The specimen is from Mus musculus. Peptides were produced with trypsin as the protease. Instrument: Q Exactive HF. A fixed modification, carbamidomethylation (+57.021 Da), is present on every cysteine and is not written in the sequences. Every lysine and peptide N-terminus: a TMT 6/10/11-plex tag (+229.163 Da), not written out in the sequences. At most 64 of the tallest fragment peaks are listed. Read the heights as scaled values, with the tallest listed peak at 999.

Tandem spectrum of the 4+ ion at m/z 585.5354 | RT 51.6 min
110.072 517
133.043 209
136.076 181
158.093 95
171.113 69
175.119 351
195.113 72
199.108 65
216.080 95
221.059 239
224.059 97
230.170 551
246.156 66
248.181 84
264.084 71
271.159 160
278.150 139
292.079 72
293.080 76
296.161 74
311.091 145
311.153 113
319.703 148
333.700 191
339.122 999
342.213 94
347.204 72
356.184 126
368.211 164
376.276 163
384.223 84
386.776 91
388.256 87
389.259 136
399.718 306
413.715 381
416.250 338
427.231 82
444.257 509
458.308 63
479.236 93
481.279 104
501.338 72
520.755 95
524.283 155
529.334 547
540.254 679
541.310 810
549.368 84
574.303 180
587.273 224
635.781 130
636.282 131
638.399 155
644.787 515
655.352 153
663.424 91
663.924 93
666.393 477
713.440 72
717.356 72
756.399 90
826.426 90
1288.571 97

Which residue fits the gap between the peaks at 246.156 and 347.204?
That is a gap of 101.048, so it matches threonine (T) (residue mass 101.048).

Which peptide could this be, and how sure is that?
WLHCMTDDPPTTNPPTAR (99%)

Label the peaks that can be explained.
541.310 y5, 230.170 intact tag, 529.334 b2, 110.072 immonium H, 644.787 b8++, 444.257 y4, 666.393 b3, 413.715 b4++, 175.119 y1, 416.250 b1, 587.273 b7++, 133.043 immonium C(cam), 333.700 b3++, 271.159 y5++, 524.283 y5-NH3, 638.399 a3, 655.352 y6, 278.150 int PPT-H2O, 636.282 b8-H2O++ 13C, 635.781 b8-H2O++, 1288.571 b8, 520.755 b6-H2O++, 158.093 y1-NH3, 479.236 b5++, 826.426 b4, 756.399 y7, 388.256 a1, 427.231 y4-NH3, 296.161 int PPT, 195.113 int PP, 501.338 a2, 292.079 int CM, 347.204 y3, 264.084 int CM-CO, 171.113 int PT-CO, 246.156 y2, 199.108 int PT

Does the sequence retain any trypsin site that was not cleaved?
Zero missed sites.

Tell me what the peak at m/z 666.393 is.
m/z 666.393 is identified as b3, representing the first 3 residues (WLH), charge 1+.

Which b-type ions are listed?
b1, b2, b3, b4, b5, b7 and b8.

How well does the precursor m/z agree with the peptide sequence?
Against the calculated m/z of 585.5332, the error is +3.7 ppm.